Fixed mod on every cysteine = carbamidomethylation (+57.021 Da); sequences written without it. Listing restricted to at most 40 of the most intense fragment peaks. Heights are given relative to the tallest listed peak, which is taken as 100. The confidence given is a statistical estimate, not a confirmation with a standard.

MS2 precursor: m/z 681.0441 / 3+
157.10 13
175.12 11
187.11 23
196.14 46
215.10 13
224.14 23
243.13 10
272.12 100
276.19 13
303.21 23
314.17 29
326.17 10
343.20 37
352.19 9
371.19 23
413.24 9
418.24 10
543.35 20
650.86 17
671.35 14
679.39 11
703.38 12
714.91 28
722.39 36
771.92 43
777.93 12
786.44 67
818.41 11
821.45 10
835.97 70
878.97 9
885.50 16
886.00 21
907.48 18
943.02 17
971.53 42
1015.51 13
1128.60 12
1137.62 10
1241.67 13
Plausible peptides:
1) VGDVVE[Methyl]AVILTLDREDRK, 90%
Modifications: methylation on E6 | Formula: C88H153N25O30 | Mass error: -5.4 ppm | Matched intensity: 70% | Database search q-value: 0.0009 | Protein: 30S ribosomal protein S1 (rpsA, A5FG81) | Organism: Flavobacterium johnsoniae
Annotated peaks: y2+ = 303.21; y3+ = 418.24; y5+ = 703.38; y5++ = 352.19; y6+ = 818.41; y11++ = 679.39; y12++ = 714.91; y13++ = 786.44; y14++ = 835.97; y15++ = 885.50; y16++ = 943.02; y17++ = 971.53; b2+ = 157.10; b3+ = 272.12; b4+ = 371.19; y8-NH3+ = 1015.51; y9-NH3+ = 1128.60; y10-NH3+ = 1241.67; y13-NH3++ = 777.93; a4+ = 343.20; int. DV-CO = 187.11; int. DV = 215.10; int. VE[Methyl] = 243.13; int. DVV = 314.17; int. VVE[Methyl]A = 413.24; y15++ M+1 = 886.00

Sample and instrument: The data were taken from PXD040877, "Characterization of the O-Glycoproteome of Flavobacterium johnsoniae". Sample organism: Flavobacterium johnsoniae UW101. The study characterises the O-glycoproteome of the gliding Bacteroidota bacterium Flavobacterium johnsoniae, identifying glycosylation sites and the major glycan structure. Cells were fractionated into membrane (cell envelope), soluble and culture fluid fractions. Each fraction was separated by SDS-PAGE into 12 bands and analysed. Sample conditions: strain: UW101; material: soluble fraction; extract: SDS-PAGE gel bands, trypsin digest. Protease used: trypsin. The mass spectrometer used for acquisition was Orbitrap Fusion Lumos.